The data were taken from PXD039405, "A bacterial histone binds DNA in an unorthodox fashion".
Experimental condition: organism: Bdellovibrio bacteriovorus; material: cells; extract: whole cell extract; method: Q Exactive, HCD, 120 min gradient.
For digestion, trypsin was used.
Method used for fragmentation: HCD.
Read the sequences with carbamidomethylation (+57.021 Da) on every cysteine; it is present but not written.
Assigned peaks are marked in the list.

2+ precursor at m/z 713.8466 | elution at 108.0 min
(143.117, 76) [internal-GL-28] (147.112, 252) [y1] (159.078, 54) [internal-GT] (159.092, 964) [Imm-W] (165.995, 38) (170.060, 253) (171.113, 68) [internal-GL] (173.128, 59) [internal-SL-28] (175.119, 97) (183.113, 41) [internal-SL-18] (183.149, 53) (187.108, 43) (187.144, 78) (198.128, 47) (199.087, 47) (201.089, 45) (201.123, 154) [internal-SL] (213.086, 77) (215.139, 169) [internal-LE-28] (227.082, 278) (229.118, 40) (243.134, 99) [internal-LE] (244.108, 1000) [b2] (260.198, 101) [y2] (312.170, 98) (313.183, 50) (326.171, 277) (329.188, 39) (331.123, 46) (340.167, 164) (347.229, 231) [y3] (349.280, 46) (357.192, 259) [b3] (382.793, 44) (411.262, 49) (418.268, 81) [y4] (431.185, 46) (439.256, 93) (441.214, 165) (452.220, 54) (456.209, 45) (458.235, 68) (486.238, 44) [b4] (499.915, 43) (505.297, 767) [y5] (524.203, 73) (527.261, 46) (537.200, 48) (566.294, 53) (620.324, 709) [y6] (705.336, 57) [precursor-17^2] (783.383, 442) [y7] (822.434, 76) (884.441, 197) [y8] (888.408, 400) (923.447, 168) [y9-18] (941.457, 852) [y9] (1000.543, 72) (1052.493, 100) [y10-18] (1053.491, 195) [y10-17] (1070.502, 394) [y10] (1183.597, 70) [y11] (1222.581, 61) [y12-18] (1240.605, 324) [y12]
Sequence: WGLEGTYN[+0.9840]SASLK 0.99
Calculated monoisotopic mass: 1425.6776 Da
Error: +0.7 ppm
Share of listed intensity explained: 71%
Bond coverage: 12 of 12
Protein match: Outer membrane protein beta-barrel domain-containing protein (Bd1475, Q6MMZ4)
Position in protein: 97-109